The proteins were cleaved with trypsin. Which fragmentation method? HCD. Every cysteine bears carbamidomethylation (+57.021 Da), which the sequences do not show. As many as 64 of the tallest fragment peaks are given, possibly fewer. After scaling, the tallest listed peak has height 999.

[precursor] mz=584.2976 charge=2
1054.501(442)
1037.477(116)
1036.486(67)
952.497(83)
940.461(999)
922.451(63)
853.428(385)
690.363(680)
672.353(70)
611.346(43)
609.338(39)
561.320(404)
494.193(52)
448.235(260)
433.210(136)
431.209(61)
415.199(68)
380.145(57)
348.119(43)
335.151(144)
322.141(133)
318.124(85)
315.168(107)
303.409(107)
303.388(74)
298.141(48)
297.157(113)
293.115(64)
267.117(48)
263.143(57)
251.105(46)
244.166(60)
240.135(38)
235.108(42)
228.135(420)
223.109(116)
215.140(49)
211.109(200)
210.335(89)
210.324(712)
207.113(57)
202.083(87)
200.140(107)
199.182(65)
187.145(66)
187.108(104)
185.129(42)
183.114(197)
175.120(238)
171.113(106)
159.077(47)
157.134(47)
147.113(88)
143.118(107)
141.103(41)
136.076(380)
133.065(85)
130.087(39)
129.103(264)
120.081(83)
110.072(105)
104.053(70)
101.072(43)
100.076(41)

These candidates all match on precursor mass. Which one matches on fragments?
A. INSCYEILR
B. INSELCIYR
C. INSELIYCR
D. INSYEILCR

The answer is D. Count of matched b and y ions: 6 for A, 6 for B, 7 for C and 10 for D.

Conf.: 0.99
Annotation: 175.120 (y1+) | 335.151 (y2+) | 448.235 (y3+) | 561.320 (y4+) | 690.363 (y5+) | 853.428 (y6+) | 940.461 (y7+) | 1054.501 (y8+) | 228.135 (b2+) | 315.168 (b3+) | 318.124 (y2-NH3+) | 431.209 (y3-NH3+) | 672.353 (y5-H2O+) | 922.451 (y7-H2O+) | 1036.486 (y8-H2O+) | 1037.477 (y8-NH3+) | 211.109 (b2-NH3+) | 297.157 (b3-H2O+) | 298.141 (b3-NH3+) | 200.140 (a2+) | 202.083 (int. NS) | 223.109 (int. SY-CO) | 251.105 (int. SY) | 293.115 (int. YE) | 380.145 (int. SYE) | 494.193 (int. NSYE) | 136.076 (Imm-Y)